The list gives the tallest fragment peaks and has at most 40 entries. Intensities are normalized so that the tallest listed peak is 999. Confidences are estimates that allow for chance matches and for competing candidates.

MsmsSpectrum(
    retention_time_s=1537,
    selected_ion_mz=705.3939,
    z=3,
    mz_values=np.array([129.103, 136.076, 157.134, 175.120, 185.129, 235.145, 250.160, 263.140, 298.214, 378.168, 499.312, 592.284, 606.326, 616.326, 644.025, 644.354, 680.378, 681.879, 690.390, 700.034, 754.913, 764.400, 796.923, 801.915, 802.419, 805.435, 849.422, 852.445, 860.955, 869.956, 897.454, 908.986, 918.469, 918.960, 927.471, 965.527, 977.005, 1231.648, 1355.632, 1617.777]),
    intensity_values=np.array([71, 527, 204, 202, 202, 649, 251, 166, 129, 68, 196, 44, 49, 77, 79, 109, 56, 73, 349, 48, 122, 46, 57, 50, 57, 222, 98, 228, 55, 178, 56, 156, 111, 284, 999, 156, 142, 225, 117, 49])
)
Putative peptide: AILLTNEKPEGALQFKEGR
Chance of being right: 90%
PTMs: none; Elemental formula: C94H156N26O29; Theoretical neutral mass: 2113.1532 Da; Precursor error: +3.2 ppm; Matched intensity: 28%; Bond coverage: 7 of 18; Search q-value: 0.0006; Specificity: one end was not made by the enzyme
Ion assignments:
852.45	y15++
1231.65	y11
157.13	a2
185.13	b2
175.12	y1
965.53	y17++
908.99	y16++
298.21	b3
644.35	y17+++ isotope
644.03	y17+++
616.33	y11++
802.42	y14++ isotope
680.38	y12++
801.92	y14++
606.33	y16+++

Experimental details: The specimen is from Desulfofundulus sp. TPOSR. Sample conditions: strain: TPOSR (DSM 110707); genome: GCF_011393055.1; material: cells; treatment: lactate (20 mM) as electron donor; time: mid-exponential phase. The digesting enzyme was trypsin. Acquisition details: instrument Orbitrap Exploris 480, fragmentation HCD.